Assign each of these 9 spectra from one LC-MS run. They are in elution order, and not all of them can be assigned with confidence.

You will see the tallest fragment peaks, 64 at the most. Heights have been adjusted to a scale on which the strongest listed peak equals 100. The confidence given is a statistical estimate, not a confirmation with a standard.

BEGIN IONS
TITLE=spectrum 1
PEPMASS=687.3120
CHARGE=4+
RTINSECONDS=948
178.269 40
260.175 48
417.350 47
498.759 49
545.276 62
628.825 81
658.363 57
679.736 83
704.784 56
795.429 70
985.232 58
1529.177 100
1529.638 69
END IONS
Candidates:
  ESQNHNQQSSSSSSSSSSLHINGAQR picked at isotope +2, about even
Ion assignments: 545.276 -> y5, 628.825 -> y12^2+, 658.363 -> y6, 795.429 -> y7

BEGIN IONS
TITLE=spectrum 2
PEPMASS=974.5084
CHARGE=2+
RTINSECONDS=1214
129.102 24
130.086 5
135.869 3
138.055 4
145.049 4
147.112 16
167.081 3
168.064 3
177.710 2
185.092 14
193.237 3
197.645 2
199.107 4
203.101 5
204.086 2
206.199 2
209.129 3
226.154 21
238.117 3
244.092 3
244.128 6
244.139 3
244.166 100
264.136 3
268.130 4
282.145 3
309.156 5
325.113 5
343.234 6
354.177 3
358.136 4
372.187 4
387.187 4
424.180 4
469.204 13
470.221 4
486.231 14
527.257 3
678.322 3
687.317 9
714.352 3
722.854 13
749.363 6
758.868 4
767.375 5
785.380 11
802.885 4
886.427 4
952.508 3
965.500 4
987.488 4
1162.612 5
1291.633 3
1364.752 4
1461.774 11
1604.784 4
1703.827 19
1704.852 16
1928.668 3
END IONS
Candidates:
  KDQNPTTTTTTTTAAAVPK picked at isotope +1, almost certain
Elemental formula: C81H139N23O32
Backbone bonds with an ion: 11 of 18
Ion assignments: 129.102 -> y1-H2O, 130.086 -> y1-NH3, 147.112 -> y1, 185.092 -> internal-TT-H2O, 199.107 -> internal-PT, 203.101 -> internal-TT, 226.154 -> y2-H2O, 244.092 -> internal-DQ, 244.128 -> b2, 244.166 -> y2, 343.234 -> y3, 354.177 -> b3-H2O, 358.136 -> internal-DQN, 372.187 -> b3, 469.204 -> b4-NH3, 486.231 -> b4, 722.854 -> b14-H2O^2+, 758.868 -> b15-NH3^2+, 767.375 -> b15^2+, 785.380 -> b7, 802.885 -> b16^2+, 886.427 -> b8, 965.500 -> prec-NH3^2+, 987.488 -> b9, 1162.612 -> y12, 1364.752 -> y14, 1461.774 -> y15, 1604.784 -> b16, 1703.827 -> b17

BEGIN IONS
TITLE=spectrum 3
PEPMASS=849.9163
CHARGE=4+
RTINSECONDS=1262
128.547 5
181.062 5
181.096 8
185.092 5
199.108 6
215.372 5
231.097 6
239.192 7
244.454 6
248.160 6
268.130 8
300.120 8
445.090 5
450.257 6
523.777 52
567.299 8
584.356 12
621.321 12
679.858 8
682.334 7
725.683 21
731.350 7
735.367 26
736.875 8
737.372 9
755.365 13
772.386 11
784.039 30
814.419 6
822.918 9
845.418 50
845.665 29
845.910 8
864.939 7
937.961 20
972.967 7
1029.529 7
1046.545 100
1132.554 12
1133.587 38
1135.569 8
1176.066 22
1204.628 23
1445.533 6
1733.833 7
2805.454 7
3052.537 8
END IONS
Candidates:
  TRTPKPTSTTTGENATTESTEASPTLNGNTTTK picked at isotope +1, highly likely
Elemental formula: C137H231N41O59
Backbone bonds with an ion: 13 of 32
Ion assignments: 181.096 -> internal-TP-H2O, 185.092 -> internal-SP, 199.108 -> internal-TP, 231.097 -> internal-TE, 248.160 -> y2, 450.257 -> y4, 523.777 -> y10^2+, 567.299 -> y11^2+, 584.356 -> b5, 621.321 -> y6, 679.858 -> b13^2+, 731.350 -> b21^3+, 735.367 -> y7, 736.875 -> b14^2+, 737.372 -> b14^2+ iso1, 772.386 -> b15^2+, 784.039 -> b23^3+, 822.918 -> b16^2+, 845.418 -> prec-NH3^4+, 845.665 -> prec-NH3^4+ iso1, 845.910 -> prec-NH3^4+ iso2, 864.939 -> b17-NH3^2+, 937.961 -> b18^2+, 972.967 -> b19-NH3^2+, 1029.529 -> y10-NH3, 1046.545 -> y10, 1132.554 -> prec^3+, 1133.587 -> y11, 1204.628 -> y12, 1733.833 -> y17-H2O

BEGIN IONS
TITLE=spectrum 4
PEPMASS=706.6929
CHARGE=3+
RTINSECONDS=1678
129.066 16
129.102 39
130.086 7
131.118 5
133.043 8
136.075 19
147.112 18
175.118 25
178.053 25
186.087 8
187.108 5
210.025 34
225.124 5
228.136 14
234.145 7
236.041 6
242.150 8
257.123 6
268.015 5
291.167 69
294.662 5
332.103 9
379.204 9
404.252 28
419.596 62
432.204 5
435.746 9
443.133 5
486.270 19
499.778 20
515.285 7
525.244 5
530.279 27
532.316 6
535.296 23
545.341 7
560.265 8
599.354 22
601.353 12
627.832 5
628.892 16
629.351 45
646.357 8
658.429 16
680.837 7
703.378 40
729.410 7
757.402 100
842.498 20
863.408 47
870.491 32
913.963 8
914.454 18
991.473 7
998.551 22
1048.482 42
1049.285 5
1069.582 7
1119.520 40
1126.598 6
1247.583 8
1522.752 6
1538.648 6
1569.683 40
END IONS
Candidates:
  MREIVQIQAGQC(+57.02)GNQIGSK picked at isotope +1, almost certain
Elemental formula: C86H149N29O29S2
Backbone bonds with an ion: 15 of 18
Ion assignments: 129.066 -> internal-AG, 129.102 -> y1-H2O, 130.086 -> y1-NH3, 133.043 -> immonium C(cam), 147.112 -> y1, 186.087 -> internal-GQ, 228.136 -> internal-VQ, 234.145 -> y2, 242.150 -> internal-QI, 257.123 -> b4-NH3^2+, 291.167 -> y3, 332.103 -> internal-C(+57.02)GN, 379.204 -> b6^2+, 404.252 -> y4, 432.204 -> y8^2+, 435.746 -> b7^2+, 499.778 -> b8^2+, 515.285 -> y5-NH3, 530.279 -> b4, 532.316 -> y5, 535.296 -> b9^2+, 560.265 -> y11^2+, 601.353 -> a5, 627.832 -> b11^2+, 629.351 -> b5, 646.357 -> y6, 680.837 -> y13^2+, 703.378 -> y7, 729.410 -> a6, 757.402 -> b6, 842.498 -> a7, 863.408 -> y8, 870.491 -> b7, 913.963 -> b16^2+, 991.473 -> y9, 998.551 -> b8, 1048.482 -> y10, 1069.582 -> b9, 1119.520 -> y11, 1126.598 -> b10, 1247.583 -> y12

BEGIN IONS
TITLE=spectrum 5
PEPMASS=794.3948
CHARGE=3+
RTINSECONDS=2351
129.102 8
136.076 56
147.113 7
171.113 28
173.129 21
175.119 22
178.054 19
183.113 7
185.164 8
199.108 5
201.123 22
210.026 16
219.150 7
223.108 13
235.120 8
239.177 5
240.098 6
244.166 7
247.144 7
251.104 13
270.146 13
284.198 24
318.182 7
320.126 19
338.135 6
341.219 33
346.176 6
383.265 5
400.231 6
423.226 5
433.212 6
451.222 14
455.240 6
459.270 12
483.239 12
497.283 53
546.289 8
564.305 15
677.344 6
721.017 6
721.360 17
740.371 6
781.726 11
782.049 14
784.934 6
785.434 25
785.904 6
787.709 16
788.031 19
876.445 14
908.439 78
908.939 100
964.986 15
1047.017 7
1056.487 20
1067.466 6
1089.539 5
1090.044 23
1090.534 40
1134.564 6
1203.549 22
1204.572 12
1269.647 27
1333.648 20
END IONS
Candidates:
  LSSYLPTFHPTSEELAM(+15.99)GNIR picked at isotope +2, highly likely
Elemental formula: C105H163N27O34S
Backbone bonds with an ion: 7 of 20
Ion assignments: 136.076 -> immonium Y, 173.129 -> a2, 175.119 -> y1, 183.113 -> b2-H2O, 201.123 -> b2, 270.146 -> b3-H2O, 320.126 -> internal-SSY-H2O, 338.135 -> internal-SSY, 346.176 -> internal-PTF, 423.226 -> a4, 433.212 -> b4-H2O, 451.222 -> b4, 459.270 -> y4, 483.239 -> internal-PTFH, 546.289 -> b5-H2O, 564.305 -> b5, 677.344 -> y6, 876.445 -> y16-CH4SO^2+, 908.439 -> y16^2+, 908.939 -> y16^2+ iso1, 964.986 -> y17^2+, 1090.044 -> y19^2+, 1269.647 -> y12-CH4SO, 1333.648 -> y12

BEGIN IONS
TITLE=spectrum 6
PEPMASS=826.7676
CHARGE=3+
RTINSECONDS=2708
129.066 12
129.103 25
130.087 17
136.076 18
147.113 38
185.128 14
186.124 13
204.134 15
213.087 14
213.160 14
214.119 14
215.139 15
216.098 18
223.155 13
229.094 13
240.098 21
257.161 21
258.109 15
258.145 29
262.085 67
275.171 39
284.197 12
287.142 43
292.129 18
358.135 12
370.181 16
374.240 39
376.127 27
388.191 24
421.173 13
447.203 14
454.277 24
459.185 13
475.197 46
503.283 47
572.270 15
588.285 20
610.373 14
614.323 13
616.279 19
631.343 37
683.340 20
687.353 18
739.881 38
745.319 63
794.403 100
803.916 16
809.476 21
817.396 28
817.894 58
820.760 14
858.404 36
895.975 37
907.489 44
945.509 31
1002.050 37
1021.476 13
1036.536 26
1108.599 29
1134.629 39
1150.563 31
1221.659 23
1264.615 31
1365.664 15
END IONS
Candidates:
  TC(+57.02)NVLVAIEQQSPDIAQGVHIGK picked at isotope +1, almost certain
Elemental formula: C106H177N31O35S
Backbone bonds with an ion: 13 of 22
Ion assignments: 129.103 -> y1-H2O, 130.087 -> y1-NH3, 147.113 -> y1, 186.124 -> y2-H2O, 204.134 -> y2, 262.085 -> b2, 284.197 -> internal-LVA, 376.127 -> b3, 447.203 -> a4, 454.277 -> y4, 475.197 -> b4, 588.285 -> b5, 610.373 -> y6, 687.353 -> b6, 803.916 -> y15^2+, 809.476 -> y8, 820.760 -> prec-NH3^3+, 895.975 -> y17^2+, 945.509 -> y18^2+, 1002.050 -> y19^2+, 1108.599 -> y21^2+, 1134.629 -> y11, 1221.659 -> y12

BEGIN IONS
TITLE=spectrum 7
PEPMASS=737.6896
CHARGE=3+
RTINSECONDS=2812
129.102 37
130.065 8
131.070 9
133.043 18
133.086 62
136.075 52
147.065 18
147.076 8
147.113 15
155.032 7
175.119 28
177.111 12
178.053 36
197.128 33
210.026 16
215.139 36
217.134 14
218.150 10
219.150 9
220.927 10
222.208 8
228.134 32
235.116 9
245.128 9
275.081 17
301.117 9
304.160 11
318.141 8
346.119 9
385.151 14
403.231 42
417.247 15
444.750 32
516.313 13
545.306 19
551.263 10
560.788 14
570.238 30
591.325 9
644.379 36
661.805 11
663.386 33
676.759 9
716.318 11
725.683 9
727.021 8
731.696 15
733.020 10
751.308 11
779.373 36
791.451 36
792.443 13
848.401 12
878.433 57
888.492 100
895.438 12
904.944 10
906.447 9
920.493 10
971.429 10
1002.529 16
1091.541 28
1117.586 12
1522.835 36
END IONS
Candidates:
  EIC(+57.02)NAYTELNNPFVQIER picked at isotope +1, almost certain
Elemental formula: C96H148N26O32S
Backbone bonds with an ion: 9 of 17
Ion assignments: 133.043 -> immonium C(cam), 136.075 -> immonium Y, 175.119 -> y1, 215.139 -> a2, 304.160 -> y2, 346.119 -> internal-C(+57.02)NA, 385.151 -> b3-H2O, 417.247 -> y3, 444.750 -> y7^2+, 545.306 -> y4, 570.238 -> b5-H2O, 644.379 -> y5, 751.308 -> b6, 791.451 -> y6, 888.492 -> y7, 895.438 -> y15-H2O^2+, 1002.529 -> y8

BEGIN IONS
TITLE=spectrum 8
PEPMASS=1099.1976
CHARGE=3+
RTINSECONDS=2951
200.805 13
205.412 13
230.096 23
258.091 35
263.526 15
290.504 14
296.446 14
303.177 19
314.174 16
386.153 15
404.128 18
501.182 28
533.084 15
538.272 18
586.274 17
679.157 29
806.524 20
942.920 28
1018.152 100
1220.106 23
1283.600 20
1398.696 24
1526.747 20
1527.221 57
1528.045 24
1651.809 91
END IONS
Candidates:
  AGLPC(+57.02)QDLEFVQFHPTGIYGSGC(+57.02)LITEGAR picked at isotope +2, about even
Ion assignments: 303.177 -> y3, 1018.152 -> y27^3+, 1220.106 -> y22^2+, 1283.600 -> y12, 1651.809 -> y16

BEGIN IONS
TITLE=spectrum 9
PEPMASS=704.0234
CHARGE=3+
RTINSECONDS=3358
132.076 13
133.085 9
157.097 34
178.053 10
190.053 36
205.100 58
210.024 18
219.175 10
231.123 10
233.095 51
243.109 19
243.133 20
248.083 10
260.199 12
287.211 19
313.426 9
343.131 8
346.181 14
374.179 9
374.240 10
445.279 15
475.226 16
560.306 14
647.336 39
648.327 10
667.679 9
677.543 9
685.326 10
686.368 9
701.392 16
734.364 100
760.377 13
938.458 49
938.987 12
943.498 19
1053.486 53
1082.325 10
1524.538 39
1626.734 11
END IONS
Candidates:
  TMLELLNQLDGFSSDANIK picked at isotope +1, almost certain
Elemental formula: C91H149N23O32S
Backbone bonds with an ion: 13 of 18
Ion assignments: 205.100 -> a2, 233.095 -> b2, 243.109 -> internal-NQ, 243.133 -> internal-LE, 260.199 -> y2, 346.181 -> b3, 374.240 -> y3, 445.279 -> y4, 475.226 -> b4, 560.306 -> y5, 647.336 -> y6, 701.392 -> b6, 734.364 -> y7, 938.458 -> y9, 938.987 -> y17^2+, 943.498 -> b8, 1053.486 -> y10

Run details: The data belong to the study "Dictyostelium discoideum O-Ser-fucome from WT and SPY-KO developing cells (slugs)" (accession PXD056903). The sample under study is from Dictyostelium discoideum. The sample: strain: AX3; genotype: wild type; treatment: immunoprecipitation with anti-O-Ser-fucose antibody; extract: anti-FOS immunoprecipitate. Digestion protease: trypsin. Fragmentation: HCD; instrument: Q Exactive Plus.